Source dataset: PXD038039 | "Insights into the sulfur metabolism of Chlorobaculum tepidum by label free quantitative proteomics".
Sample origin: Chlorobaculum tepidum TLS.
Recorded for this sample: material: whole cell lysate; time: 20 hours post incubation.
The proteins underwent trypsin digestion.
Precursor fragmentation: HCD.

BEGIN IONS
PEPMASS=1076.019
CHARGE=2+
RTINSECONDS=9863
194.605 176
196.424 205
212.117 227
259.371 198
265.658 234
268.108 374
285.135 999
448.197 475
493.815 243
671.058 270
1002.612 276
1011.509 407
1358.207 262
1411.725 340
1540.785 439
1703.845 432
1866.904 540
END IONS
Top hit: FHYYEGYSMTQIVFPIR (prob. 90%)
Molecular formula: C103H143N23O26S
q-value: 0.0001
Taxon: Chlorobaculum tepidum
Neutral mass: 2150.023 Da
Annotated peaks: 1540.79 [y13]; 1703.85 [y14 +Y]; 1866.90 [y15 +Y]; 285.14 [b2 +FH]; 448.20 [b3 +Y]